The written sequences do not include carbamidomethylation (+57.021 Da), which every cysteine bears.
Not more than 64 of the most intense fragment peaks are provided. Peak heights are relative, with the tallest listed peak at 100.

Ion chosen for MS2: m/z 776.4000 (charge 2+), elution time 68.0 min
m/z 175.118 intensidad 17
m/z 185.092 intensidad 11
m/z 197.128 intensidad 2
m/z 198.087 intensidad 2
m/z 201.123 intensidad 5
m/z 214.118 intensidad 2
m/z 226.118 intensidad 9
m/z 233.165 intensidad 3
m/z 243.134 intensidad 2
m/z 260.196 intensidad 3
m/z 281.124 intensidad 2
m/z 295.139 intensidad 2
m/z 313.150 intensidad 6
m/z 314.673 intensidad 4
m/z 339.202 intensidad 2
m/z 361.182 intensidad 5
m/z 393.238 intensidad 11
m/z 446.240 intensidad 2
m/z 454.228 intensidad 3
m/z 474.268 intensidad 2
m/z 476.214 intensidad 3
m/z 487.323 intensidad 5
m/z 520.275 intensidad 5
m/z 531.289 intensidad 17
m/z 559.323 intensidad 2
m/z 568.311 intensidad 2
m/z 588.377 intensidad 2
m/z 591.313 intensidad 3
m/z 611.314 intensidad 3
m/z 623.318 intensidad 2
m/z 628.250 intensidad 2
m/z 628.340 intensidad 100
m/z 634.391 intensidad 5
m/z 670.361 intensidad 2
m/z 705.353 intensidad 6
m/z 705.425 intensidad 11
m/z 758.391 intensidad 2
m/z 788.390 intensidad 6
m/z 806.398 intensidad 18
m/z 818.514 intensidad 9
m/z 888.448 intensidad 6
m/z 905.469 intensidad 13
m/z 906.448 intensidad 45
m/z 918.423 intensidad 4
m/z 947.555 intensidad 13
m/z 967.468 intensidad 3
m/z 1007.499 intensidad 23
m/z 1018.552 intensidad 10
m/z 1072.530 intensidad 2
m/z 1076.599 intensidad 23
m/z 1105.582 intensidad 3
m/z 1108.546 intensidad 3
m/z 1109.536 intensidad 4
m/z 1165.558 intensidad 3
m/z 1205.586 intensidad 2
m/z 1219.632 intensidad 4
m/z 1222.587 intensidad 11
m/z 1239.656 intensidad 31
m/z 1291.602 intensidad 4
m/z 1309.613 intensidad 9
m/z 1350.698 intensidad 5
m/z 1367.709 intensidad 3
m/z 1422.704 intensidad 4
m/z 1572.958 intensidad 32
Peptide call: SPQYEELAFNIIK 0.90
Modified residues: none
Precursor mass error: -8.1 ppm
Intensity explained: 24%
Bonds covered: 9 of 12
From protein: Putative cytosolic purine 5-nucleotidase (A0A3Q0KP95)
Location: 53-65
Taxon: Schistosoma mansoni
Precursor neutral mass: 1550.785 Da
Identified fragments:
- b2, 185.09
- y2, 260.20
- b3-H2O, 295.14
- b3, 313.15
- internal LAFN, 446.24
- b4, 476.21
- y4, 487.32
- y5, 634.39
- y6, 705.43
- y7, 818.51
- b8, 918.42
- y8, 947.56
- y9, 1076.60
- y10, 1239.66
- y11-NH3, 1350.70
- y11, 1367.71
Probable co-eluting peptide: KDLYANTVLSGGTTMFPGIADR [z=3] - y1 175.12, y3 361.18, y4 474.27, b4 520.28, y5 531.29, b5 591.31, y6 628.34, b6 705.35, b7 806.40, b8 905.47, y8 906.45, y9 1007.50, b9 1018.55, b10 1105.58, y10 1108.55, y11 1165.56, b12 1219.63, y12 1222.59, y13 1309.61, y14 1422.70

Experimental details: Species sampled: Schistosoma mansoni. The digest was prepared with trypsin. The data come from Q Exactive HF.